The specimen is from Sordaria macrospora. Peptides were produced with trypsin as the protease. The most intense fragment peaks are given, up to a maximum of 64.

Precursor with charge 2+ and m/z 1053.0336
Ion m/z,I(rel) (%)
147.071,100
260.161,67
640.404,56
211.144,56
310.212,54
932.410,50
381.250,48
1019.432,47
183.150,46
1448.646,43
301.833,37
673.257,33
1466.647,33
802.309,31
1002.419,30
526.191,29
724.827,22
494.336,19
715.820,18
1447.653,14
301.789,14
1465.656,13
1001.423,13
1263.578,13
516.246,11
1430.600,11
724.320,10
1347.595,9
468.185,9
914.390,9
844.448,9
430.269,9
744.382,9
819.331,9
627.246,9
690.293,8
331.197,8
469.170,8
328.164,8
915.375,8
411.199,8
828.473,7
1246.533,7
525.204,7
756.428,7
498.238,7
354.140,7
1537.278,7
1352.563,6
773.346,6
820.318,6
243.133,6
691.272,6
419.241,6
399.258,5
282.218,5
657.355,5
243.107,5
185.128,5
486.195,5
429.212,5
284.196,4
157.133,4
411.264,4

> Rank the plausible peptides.
1. QGGQDGFEISPFTTPLVALQ: 0.99

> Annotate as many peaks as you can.
internal AL-CO: 157.133
internal PL-CO: 183.150
internal AL: 185.128
internal PL: 211.144
b3: 243.107
y2-NH3: 243.133
y2: 260.161
internal LVA: 284.196
internal PLV: 310.212
y3: 331.197
b4-NH3: 354.140
internal PLVA: 381.250
internal TPLV: 411.264
y4: 430.269
b5-H2O: 468.185
b5-NH3: 469.170
b5: 486.195
internal PLVAL: 494.336
b6-H2O: 525.204
b6-NH3: 526.191
y6: 640.404
b7-NH3: 673.257
b7: 690.293
b8-NH3: 802.309
b8: 819.331
b9-H2O: 914.390
b9-NH3: 915.375
b9: 932.410
b10-H2O: 1001.423
b10-NH3: 1002.419
b10: 1019.432
b12-NH3: 1246.533
b12: 1263.578
b13-NH3: 1347.595
b14-H2O: 1447.653
b14-NH3: 1448.646
b14: 1465.656

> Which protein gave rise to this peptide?
BTB domain-containing protein (SMACR_07310, A0A8S8ZHR1), residues 26 to 45.

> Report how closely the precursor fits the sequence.
Calculated m/z 1053.0311 implies an error of +2.4 ppm.

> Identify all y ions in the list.
y2, y3, y4 and y6.